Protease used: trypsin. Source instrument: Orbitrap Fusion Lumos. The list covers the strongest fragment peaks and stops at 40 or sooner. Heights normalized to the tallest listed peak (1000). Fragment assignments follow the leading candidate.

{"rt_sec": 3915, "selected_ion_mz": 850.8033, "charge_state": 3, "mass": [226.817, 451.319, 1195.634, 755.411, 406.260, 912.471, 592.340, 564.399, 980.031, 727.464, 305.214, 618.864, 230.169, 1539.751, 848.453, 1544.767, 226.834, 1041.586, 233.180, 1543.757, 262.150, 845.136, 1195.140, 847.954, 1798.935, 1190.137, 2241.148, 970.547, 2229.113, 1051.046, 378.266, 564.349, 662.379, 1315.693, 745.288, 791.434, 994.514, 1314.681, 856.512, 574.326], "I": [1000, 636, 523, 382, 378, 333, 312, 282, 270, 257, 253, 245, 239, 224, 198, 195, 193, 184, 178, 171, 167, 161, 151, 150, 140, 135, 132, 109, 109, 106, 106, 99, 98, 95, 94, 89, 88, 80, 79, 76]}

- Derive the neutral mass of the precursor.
  2549.388 Da, where the mass equals 3 times (m/z − 1.00728).

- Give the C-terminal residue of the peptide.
  Lysine (K).

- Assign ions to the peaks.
  451.319: y1 +K(+304.21)
564.399: y2 +L
727.464: y3 +Y
856.512: y4 +E
970.547: y5 +N
1041.586: y6 +A
1314.681: y9 +SAD
980.031: y12++ +PK(+304.21)D
406.260: b1 +(+304.21)-T
592.340: b2 +W
618.864: b5++ +PK(+304.21)D
662.379: b6++ +S
755.411: b8++ +AD
847.954: b10++ +AN
912.471: b11++ +E
574.326: b2-H2O
378.266: a1
564.349: a2
305.214: cleaved tag
848.453: b10++ 13C
1315.693: y9 13C

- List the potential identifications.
  (+304.21)-TWPK(+304.21)DSADANEYLK(+304.21)
Confidence: secure, 99%
Lower-ranked matches: none

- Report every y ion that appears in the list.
  y1, y2, y3, y4, y5, y6, y9 and y12.

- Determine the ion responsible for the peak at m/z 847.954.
  At m/z 847.954: b10++, corresponding to the first 10 residues (TWPKDSADAN), charge 2+.

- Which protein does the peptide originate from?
  Tail-specific protease (prc, Q6MP94), residues 145 to 158.